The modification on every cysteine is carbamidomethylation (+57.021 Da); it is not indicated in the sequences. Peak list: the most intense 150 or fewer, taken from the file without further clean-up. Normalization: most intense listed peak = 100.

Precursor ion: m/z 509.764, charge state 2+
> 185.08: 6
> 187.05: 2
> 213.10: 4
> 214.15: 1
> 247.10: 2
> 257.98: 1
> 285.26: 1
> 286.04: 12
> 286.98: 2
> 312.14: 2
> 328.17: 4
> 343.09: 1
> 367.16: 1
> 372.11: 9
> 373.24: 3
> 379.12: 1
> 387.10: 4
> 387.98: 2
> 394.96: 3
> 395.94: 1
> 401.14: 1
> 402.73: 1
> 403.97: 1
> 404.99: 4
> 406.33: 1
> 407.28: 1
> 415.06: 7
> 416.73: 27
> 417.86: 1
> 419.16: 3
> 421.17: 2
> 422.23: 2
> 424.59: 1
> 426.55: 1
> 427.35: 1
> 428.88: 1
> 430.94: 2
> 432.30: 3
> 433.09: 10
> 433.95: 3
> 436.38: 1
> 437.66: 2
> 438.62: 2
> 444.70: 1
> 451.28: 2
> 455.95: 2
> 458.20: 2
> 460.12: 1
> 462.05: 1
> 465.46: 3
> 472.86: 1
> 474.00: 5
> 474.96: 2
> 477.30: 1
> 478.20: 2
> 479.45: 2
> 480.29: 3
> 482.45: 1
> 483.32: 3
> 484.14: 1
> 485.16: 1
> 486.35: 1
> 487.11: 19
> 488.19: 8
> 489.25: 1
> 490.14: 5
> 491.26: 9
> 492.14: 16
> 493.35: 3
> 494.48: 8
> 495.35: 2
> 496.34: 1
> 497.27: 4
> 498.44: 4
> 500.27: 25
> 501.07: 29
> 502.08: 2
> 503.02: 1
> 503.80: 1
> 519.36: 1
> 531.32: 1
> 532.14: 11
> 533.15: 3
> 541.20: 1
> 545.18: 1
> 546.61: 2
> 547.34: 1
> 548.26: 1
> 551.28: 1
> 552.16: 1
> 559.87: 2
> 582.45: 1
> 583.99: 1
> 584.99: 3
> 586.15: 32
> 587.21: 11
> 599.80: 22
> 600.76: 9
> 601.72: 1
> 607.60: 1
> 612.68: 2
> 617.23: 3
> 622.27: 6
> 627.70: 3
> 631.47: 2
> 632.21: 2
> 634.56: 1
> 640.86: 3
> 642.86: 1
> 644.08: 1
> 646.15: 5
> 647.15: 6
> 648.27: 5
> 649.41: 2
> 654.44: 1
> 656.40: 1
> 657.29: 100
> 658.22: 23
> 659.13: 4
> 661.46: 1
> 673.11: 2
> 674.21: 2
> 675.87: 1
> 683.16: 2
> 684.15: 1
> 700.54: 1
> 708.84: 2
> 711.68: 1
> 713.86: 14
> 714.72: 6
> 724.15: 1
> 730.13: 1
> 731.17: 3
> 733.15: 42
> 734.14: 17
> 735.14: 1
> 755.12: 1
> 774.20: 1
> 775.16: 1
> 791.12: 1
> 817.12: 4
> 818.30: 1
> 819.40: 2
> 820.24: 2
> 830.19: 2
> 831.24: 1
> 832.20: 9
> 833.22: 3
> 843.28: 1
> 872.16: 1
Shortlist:
  ADVFVDPGAK: 0.99
Calculated mass: 1017.5131 Da; Bonds covered: 5 of 9; Protein match: Metallo-beta-lactamase domain-containing protein (KP509_11G010400, A0A8T2TRV6); Residues: 160-169; Observed mass: 1017.513 Da
Assignments: 286.04 = b3; 372.11 = y4; 373.24 = y4 M+1; 404.99 = a4; 415.06 = b4-H2O; 416.73 = y8 2+; 433.09 = b4; 433.95 = b4 M+1; 487.11 = y5; 488.19 = y5 M+1; 532.14 = b5; 533.15 = b5 M+1; 586.15 = y6; 587.21 = y6 M+1; 647.15 = b6; 733.15 = y7; 734.14 = y7 M+1; 832.20 = y8; 833.22 = y8 M+1

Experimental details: Species sampled: Ceratopteris richardii. Sample details: run type: fraction series; material: frond extract; extract: native extract, size exclusion chromatography. Proteins were digested with trypsin. Source instrument: Orbitrap Fusion. Expect fragment mass errors of up to 0.5 m/z.